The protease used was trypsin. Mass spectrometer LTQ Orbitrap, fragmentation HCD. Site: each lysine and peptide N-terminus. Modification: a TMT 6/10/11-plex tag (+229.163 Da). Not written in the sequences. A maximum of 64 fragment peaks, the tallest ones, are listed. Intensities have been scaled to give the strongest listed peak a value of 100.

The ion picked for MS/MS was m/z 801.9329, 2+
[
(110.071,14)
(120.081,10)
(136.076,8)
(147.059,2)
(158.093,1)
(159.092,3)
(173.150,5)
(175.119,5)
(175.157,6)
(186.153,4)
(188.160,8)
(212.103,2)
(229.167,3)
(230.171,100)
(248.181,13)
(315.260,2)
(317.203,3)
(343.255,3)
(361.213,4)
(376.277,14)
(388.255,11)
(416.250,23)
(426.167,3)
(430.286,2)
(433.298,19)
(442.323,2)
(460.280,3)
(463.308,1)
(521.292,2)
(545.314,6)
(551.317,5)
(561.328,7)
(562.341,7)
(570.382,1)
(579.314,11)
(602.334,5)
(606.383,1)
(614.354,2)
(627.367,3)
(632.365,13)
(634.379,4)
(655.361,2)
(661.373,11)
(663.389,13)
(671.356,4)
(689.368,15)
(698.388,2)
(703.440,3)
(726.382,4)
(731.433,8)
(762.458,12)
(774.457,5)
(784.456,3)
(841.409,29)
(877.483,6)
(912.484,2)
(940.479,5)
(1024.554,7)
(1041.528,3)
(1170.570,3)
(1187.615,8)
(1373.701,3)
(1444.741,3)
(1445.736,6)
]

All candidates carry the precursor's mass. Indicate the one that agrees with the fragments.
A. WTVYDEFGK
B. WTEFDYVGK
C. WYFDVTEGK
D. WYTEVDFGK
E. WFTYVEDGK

C, which is WYFDVTEGK. Series b and y, matched ions: 5 for A, 5 for B, 15 for C, 7 for D and 5 for E.

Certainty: secure, 99%
Marked peaks:
- F immonium, 120.081
- Y immonium, 136.076
- W immonium, 159.092
- tag ion, 230.171
- y1, 376.277
- a1, 388.255
- b1, 416.250
- internal-YFD, 426.167
- y2, 433.298
- y3-NH3, 545.314
- a2, 551.317
- y3, 562.341
- b2, 579.314
- y4, 663.389
- a3, 698.388
- b3, 726.382
- y5, 762.458
- b4, 841.409
- y6, 877.483
- a5, 912.484
- b5, 940.479
- y7, 1024.554
- b6, 1041.528
- b7, 1170.570
- y8, 1187.615